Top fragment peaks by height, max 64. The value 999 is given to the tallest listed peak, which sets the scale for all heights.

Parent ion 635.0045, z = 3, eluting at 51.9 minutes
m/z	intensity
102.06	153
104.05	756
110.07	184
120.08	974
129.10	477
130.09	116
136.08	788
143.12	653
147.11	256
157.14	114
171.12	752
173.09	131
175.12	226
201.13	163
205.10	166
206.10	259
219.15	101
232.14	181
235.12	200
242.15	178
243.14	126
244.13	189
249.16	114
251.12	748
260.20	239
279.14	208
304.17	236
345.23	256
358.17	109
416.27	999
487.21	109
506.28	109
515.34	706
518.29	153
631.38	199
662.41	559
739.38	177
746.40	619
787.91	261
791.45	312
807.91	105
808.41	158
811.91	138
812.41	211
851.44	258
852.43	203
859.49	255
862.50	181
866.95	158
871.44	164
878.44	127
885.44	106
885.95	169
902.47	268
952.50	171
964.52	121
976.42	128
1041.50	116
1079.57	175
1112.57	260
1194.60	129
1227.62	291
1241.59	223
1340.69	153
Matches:
1. VAASPHLN(deam)SYAEFVALGR [high]
PTMs: deamidation on N8 | Molecular formula: C86H131N23O26 | Theoretical neutral mass: 1901.9636 Da | Cleavages seen: 16 of 17 | Measured neutral mass: 1901.992 Da
Ion assignments: {"E immonium": 102.06, "H immonium": 110.07, "F immonium": 120.08, "Y immonium": 136.08, "a2": 143.12, "b2": 171.12, "y1": 175.12, "y2": 232.14, "internal-PH": 235.12, "b3": 242.15, "y3": 345.23, "y4": 416.27, "y5": 515.34, "y6": 662.41, "y13++": 739.38, "y14++": 787.91, "y7": 791.45, "y8": 862.50, "y16++": 866.95, "b9": 878.44, "y17++": 902.47, "y11": 1227.62, "b12": 1241.59, "y12": 1340.69}

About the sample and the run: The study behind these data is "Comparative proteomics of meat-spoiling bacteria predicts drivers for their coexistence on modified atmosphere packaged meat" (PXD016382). Sample details: material: bacterial cells; medium: meat simulation medium; time: exponential growth phase. Proteins were cut into peptides with trypsin. How were the spectra acquired? On Q Exactive HF-X, using HCD.